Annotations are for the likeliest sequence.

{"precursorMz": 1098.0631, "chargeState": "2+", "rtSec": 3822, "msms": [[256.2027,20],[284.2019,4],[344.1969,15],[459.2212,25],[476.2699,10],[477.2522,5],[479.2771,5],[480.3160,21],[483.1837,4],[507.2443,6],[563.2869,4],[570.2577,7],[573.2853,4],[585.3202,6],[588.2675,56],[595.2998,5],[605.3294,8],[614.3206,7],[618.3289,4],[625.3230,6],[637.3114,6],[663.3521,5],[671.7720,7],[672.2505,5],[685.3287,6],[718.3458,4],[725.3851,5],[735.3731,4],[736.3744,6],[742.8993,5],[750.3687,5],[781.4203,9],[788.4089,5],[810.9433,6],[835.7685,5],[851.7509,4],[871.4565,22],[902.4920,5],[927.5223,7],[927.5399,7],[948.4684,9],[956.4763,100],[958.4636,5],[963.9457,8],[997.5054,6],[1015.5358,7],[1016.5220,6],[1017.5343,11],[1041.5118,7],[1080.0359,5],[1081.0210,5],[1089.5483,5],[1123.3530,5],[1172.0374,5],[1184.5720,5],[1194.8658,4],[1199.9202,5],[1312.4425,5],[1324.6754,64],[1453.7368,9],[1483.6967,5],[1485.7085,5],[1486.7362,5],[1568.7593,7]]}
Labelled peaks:
ion	m/z
y4	476.2699
y9	1016.5220
y11++	614.3206
y12	1324.6754
y13	1453.7368
y14	1568.7593
y17++	956.4763
b2	284.2019
b4	480.3160
b7	871.4565
y13-H2O++	718.3458
a2	256.2027
precursor-NH3++	1089.5483
int PVF	344.1969
int PVFDE	588.2675
Match: [Carbamidomethyl]-ILPVFDEPPNPTNVEESLK (35%)

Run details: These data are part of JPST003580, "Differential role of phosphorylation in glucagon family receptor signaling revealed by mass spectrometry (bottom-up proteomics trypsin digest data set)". The sample was prepared from Homo sapiens. Sample details: strain: FreeStyle 293-F; material: cells; treatment: vehicle (DMSO); time: 10 min. Protein digestion was performed with trypsin.